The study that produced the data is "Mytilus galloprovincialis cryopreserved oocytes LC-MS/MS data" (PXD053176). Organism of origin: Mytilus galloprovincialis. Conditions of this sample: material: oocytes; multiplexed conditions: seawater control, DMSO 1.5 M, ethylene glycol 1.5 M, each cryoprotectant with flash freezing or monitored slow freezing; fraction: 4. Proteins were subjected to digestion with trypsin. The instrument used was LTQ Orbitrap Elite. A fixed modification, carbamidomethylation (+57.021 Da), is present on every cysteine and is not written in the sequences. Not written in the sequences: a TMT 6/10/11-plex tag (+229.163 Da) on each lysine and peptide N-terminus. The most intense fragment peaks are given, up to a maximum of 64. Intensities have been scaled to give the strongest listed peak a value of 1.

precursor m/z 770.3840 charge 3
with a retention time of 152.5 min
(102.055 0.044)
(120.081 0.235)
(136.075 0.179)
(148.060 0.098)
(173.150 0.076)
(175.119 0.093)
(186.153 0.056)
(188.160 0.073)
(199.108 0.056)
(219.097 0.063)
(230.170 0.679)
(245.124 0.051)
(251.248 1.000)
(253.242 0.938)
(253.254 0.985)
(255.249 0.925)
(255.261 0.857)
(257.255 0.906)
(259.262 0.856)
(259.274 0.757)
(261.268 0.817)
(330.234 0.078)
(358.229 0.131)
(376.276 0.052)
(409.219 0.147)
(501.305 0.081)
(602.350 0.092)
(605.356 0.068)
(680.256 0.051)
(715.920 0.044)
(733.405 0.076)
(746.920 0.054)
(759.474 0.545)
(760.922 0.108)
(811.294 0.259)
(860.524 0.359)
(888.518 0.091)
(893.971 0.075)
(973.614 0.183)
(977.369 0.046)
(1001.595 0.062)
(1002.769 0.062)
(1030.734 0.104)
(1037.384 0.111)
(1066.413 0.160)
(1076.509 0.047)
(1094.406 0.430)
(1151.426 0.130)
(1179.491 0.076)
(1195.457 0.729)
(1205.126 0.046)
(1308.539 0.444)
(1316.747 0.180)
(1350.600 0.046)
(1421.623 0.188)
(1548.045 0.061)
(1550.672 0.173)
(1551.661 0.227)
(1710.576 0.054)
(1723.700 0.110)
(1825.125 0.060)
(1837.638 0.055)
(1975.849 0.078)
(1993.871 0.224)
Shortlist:
1. KGDEIITGPEMYFEAE, carrying a sodium ion in place of a proton (+21.982 Da) at an undetermined site (90%)
From protein: Hemicentin (MGAL_10B047027, A0A8B6FU41)
Residues: 2793-2808
Taxon: Mytilus galloprovincialis
Explained peaks: E immonium = 102.055 | F immonium = 120.081 | Y immonium = 136.075 | y1 = 148.060 | y2 = 219.097 | intact tag = 230.170 | b5 2+ = 501.305 | y5 = 680.256 | b3 = 759.474 | y6 = 811.294 | a4 = 860.524 | b4 = 888.518 | b5 = 1001.595 | y8 = 1037.384 | y9 = 1094.406 | y10 = 1195.457 | y11 = 1308.539 | y12 = 1421.623 | y13 = 1550.672